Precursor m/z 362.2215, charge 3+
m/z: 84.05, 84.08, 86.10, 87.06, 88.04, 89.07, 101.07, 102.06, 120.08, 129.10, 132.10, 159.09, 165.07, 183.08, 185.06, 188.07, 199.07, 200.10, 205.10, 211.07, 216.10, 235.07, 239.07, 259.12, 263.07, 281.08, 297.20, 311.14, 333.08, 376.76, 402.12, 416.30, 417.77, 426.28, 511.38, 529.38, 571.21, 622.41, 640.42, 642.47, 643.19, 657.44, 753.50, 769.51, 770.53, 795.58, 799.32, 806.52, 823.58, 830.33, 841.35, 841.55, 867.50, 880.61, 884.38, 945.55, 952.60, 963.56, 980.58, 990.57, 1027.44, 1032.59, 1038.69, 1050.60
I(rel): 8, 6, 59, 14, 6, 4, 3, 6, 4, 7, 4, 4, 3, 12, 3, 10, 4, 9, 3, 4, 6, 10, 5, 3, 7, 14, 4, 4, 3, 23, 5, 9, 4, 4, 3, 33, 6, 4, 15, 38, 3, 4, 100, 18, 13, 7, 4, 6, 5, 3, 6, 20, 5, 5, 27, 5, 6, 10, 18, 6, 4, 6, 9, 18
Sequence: NEAQLLRKI
Conf.: very high
Elemental formula: C47H85N15O14
Mass error: +2.4 ppm
From protein: 26S proteasome non-ATPase regulatory subunit 13 (PSMD13, Q9UNM6)
Taxon: Homo sapiens
Observed mass: 1083.643 Da
Residues the ladder does not order: N1-A3, R7-K8
Identified fragments:
- 132.10: y1
- 416.30: y3
- 529.38: y4
- 642.47: y5
- 770.53: y6
- 753.50: y6-NH3
- 952.60: y8-H2O
- 87.06: a1
- 216.10: a2
- 200.10: AQ internal
- 84.05: imm E-H2O
- 84.08: imm K-NH3
- 86.10: imm L/I
- 101.07: imm Q
- 102.06: imm E

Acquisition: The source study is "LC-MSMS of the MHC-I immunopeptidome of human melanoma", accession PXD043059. The specimen is from Homo sapiens. The sample: extract: MHC class I immunoprecipitated peptides. No enzymatic digestion preceded the measurement of these peptides. Instrument | orbitrap.